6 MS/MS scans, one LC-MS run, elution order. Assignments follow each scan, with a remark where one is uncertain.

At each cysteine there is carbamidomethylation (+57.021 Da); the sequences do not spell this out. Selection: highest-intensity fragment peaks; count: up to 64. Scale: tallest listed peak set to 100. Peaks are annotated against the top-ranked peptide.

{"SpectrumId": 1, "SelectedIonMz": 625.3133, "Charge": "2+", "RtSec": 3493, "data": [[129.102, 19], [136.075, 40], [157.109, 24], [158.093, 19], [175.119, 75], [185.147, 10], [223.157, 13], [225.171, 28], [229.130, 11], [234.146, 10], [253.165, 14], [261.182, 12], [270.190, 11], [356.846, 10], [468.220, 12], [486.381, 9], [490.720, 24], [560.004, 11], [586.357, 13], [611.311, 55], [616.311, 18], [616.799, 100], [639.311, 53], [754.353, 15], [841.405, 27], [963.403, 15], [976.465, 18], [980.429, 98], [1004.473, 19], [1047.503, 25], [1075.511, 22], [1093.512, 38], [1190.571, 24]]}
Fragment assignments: 157.11 is y1-H2O+, 158.09 is y1-NH3+, 175.12 is y1+, 253.17 is b2-NH3+, 270.19 is b2+, 490.72 is y8++, 616.31 is p-H2O++, 616.80 is p-NH3++, 963.40 is y8-NH3+, 980.43 is y8+, 1047.50 is a9+, 1075.51 is b9+, 1093.51 is y9+
Proposed sequence: RLDDLETTMR (prob. 30%)

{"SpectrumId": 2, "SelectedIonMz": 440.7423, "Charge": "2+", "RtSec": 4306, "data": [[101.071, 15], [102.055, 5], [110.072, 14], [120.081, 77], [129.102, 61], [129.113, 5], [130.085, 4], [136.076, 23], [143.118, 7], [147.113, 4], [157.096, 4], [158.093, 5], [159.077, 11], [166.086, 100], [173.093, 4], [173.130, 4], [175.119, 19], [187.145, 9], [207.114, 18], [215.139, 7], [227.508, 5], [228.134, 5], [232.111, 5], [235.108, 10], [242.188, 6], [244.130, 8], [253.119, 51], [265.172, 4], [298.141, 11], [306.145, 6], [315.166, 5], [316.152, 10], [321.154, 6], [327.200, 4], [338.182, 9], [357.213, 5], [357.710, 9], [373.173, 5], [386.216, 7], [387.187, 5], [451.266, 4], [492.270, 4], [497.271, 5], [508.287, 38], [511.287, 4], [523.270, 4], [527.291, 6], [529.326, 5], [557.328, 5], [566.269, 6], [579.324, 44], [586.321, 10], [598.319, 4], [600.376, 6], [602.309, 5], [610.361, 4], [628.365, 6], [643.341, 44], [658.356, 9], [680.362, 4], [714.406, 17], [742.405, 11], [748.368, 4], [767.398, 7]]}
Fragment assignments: no assignments
Proposed sequence: no peptide assigned

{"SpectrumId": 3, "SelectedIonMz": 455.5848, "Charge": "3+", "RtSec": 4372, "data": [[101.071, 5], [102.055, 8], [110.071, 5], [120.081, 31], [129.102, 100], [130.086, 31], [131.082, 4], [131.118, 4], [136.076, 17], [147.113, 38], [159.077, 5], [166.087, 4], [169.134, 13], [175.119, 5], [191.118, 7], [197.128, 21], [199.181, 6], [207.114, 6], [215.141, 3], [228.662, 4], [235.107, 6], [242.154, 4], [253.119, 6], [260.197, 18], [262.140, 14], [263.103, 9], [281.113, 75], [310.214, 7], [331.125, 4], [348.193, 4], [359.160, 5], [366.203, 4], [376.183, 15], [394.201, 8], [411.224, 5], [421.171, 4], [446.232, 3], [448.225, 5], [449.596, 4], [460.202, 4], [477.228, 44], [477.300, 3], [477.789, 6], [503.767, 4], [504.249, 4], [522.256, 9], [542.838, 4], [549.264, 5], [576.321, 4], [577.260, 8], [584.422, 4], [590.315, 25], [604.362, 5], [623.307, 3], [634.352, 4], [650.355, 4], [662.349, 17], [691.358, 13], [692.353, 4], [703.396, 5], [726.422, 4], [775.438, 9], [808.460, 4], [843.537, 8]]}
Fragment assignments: 102.06 is Imm-E, 129.10 is y1-H2O+, 130.09 is y1-NH3+, 136.08 is Imm-Y, 147.11 is y1+, 262.14 is y2+, 331.13 is internal TND, 359.16 is y3-NH3+, 376.18 is y3+, 421.17 is internal AYGE, 460.20 is y4-NH3+, 477.23 is y4+, 590.32 is y5+, 634.35 is a6+, 662.35 is b6+, 703.40 is y6+, 775.44 is b7+
Proposed sequence: LKAYGELITNDK (prob. 95%)

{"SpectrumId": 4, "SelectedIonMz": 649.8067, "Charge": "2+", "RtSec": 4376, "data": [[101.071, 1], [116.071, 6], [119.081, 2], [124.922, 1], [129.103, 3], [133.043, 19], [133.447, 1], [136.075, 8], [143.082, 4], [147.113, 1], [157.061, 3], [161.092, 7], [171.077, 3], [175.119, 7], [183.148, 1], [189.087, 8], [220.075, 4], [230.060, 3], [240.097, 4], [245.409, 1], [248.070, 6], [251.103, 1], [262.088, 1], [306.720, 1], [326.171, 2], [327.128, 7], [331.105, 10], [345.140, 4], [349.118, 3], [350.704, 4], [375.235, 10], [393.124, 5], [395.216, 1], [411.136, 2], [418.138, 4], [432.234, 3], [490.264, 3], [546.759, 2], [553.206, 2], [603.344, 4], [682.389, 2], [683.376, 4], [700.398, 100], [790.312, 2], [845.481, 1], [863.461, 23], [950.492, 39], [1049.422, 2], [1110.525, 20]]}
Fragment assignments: no assignments
Proposed sequence: unassigned

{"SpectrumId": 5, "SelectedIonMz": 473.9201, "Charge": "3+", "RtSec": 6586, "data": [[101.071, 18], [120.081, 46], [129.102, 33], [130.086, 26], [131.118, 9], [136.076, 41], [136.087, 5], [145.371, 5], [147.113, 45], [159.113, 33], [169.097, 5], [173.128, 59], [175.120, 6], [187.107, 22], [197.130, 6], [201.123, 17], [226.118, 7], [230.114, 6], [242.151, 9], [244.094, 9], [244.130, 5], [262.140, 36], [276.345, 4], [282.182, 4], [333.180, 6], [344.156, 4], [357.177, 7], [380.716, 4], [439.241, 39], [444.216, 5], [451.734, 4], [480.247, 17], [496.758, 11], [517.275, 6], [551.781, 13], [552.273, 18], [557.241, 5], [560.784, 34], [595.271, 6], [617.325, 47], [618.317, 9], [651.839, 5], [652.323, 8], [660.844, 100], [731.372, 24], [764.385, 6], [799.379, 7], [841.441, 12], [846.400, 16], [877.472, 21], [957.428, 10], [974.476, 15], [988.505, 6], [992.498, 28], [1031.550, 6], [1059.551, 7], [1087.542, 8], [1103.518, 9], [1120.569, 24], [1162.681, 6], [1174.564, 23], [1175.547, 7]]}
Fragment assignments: no assignments
Proposed sequence: no confident match

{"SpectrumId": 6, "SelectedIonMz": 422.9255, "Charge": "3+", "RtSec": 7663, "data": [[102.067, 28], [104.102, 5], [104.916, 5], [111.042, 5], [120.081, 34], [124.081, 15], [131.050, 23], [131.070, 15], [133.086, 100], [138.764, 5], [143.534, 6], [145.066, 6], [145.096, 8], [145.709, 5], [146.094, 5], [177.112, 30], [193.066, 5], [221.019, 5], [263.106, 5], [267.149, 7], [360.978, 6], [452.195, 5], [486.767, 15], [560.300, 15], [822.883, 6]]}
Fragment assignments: no assignments
Proposed sequence: no reliable match

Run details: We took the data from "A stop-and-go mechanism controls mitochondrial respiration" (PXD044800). Sample origin: Saccharomyces cerevisiae. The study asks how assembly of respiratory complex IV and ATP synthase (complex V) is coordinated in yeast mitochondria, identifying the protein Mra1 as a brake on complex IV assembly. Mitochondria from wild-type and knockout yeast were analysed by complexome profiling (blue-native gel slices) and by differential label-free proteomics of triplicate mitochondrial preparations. Recorded for this sample: material: mitochondria. Protease for the digest: trypsin. Spectra were acquired on Orbitrap Exploris 480.